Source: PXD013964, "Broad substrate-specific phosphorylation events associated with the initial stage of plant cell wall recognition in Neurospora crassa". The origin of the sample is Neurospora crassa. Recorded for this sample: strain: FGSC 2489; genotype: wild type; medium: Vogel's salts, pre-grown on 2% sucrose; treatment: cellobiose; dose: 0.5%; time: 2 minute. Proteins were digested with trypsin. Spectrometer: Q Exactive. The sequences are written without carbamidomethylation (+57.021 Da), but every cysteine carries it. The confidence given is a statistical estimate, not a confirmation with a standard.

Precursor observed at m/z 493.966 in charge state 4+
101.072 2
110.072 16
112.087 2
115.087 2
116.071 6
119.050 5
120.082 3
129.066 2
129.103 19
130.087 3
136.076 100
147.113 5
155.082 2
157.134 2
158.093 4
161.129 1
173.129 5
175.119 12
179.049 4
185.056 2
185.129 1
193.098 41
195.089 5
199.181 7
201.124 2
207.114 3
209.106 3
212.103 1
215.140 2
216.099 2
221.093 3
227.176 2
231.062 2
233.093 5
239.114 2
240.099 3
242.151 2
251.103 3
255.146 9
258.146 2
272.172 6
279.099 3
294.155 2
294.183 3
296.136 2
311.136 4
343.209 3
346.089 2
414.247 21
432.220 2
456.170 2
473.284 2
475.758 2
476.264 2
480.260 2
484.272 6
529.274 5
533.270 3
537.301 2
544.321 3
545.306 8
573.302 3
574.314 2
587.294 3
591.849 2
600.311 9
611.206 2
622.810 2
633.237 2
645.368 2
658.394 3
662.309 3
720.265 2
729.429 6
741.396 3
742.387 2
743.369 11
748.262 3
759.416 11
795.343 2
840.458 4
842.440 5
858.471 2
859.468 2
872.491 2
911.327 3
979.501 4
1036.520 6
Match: GYYDDDAHGHVE[+14.0157]ADAAPR (high, 90%)
Modifications: methylation on E12 | Elemental formula: C84H117N25O31 | Share of listed intensity explained: 58% | Bonds covered: 13 of 17 | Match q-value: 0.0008 | Source protein: Woronin body major protein (hex-1, P87252) | Organism: Neurospora crassa | Observed mass: 1971.835 Da | Residues the ladder does not order: G1-Y2, Y3-D6
Peak identities:
175.12: y1
272.17: y2
343.21: y3
414.25: y4
529.27: y5
600.31: y6
743.37: y7
842.44: y8
979.50: y9
1036.52: y10
587.29: y11++
622.81: y12++
221.09: b2
158.09: y1-NH3
255.15: y2-NH3
193.10: a2
195.09: internal-HG
231.06: internal-DD
251.10: internal-YD-CO
279.10: internal-YD
294.16: internal-GHV
346.09: internal-DDD
110.07: immonium H
112.09: immonium R-NH3
136.08: immonium Y